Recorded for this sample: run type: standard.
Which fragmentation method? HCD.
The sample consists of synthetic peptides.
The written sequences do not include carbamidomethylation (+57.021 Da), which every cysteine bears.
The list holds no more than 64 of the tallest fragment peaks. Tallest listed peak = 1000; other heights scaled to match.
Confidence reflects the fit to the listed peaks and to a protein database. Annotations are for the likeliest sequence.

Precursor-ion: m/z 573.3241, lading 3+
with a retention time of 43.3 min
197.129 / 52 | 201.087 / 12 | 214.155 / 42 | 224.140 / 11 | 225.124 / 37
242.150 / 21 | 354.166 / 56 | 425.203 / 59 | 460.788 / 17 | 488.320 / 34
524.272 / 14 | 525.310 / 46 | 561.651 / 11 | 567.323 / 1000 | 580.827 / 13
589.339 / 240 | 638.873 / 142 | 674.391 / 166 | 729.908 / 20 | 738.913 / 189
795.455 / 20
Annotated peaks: internal EA 201.09, a2 214.16, b2-H2O 224.14, b2-NH3 225.12, b2 242.15, b3-NH3 354.17, b4-NH3 425.20, y7^2 460.79, y4 488.32, b5-NH3 524.27, y8^2 525.31, p-H2O^3 567.32, y9-NH3^2 580.83, y9^2 589.34, y10^2 638.87, y11^2 674.39, y12-H2O^2 729.91, y12^2 738.91, y13^2 795.46
ID: QLEAVQERYLSLLR
Match probability: 99%
Mods: none | Formula: C76H128N22O23 | Calculated monoisotopic mass: 1716.9523 Da | Matched intensity: 97% | Cleavages seen: 8 of 13 | Observed mass: 1716.950 Da | Order not shown by the fragments: R8-L10, S11-R14